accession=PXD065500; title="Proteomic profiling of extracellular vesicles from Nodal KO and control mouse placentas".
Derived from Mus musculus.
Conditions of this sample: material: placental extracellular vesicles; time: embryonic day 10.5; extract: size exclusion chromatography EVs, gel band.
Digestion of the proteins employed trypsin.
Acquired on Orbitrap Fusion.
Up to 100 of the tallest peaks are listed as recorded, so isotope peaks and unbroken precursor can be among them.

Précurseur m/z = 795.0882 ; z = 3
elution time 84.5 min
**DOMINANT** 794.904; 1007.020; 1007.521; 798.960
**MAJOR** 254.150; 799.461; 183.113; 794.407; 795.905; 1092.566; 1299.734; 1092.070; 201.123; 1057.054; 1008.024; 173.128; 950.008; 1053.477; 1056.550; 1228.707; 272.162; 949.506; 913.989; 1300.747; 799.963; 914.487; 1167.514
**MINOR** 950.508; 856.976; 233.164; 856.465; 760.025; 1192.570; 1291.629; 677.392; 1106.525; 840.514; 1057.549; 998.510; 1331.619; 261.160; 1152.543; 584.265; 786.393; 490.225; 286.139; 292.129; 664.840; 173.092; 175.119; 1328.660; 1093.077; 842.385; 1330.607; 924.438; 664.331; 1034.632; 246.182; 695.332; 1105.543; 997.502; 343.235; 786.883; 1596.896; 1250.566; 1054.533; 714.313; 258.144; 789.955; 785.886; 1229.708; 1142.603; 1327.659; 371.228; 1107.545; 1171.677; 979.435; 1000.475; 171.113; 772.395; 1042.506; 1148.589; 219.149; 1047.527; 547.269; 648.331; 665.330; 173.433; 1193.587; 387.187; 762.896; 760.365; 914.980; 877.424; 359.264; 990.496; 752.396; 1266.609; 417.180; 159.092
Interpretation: VTAVDADDPTVAGHATVLYQIVK
Chance of being right: 0.99
PTMs: none
Monoisotopic mass: 2382.2431 Da
Precursor error: -0.1 ppm
Intensity explained: 58%
Backbone bonds with an ion: 14 of 22
Source protein: Cadherin-5 (Cdh5, P55284)
Residues: 171-193
Organism: Mus musculus
Measured neutral mass: 2382.243 Da
Residues the ladder does not order: P9-V11, A15-Q20, V22-K23
Fragment matches: y2 at 246.182; y3 at 359.264; y9 at 1034.632; y10 at 1171.677; y11 at 1228.707; y12 at 1299.734; y15 at 1596.896; y15++ at 798.960; y16++ at 856.465; y17++ at 913.989; y18++ at 949.506; y19++ at 1007.020; y20++ at 1056.550; y21++ at 1092.070; y22++ at 1142.603; b2 at 201.123; b3 at 272.162; b4 at 371.228; y15-H2O++ at 789.955; y19-NH3++ at 998.510; b2-H2O at 183.113; b3-H2O at 254.150; b14-H2O at 1331.619; a2 at 173.128; a4 at 343.235; internal AV at 171.113; internal TA at 173.092; internal AVD at 286.139; internal TAVD at 387.187; y15++ isotope at 799.461; y15++ 2nd isotope at 799.963; y16++ isotope at 856.976; y17++ isotope at 914.487; y17++ 2nd isotope at 914.980; y18++ isotope at 950.008; y18++ 2nd isotope at 950.508; y19++ isotope at 1007.521; y19++ 2nd isotope at 1008.024; y20++ isotope at 1057.054; y20++ 2nd isotope at 1057.549; y21++ isotope at 1092.566; y21++ 2nd isotope at 1093.077; y11 isotope at 1229.708; y12 isotope at 1300.747
Another precursor seems to contribute: GYAFVEFESEDVAK (2+, m/z 795.87): b3 at 292.129; y8 at 924.438; y9 at 1053.477; y10 at 1152.543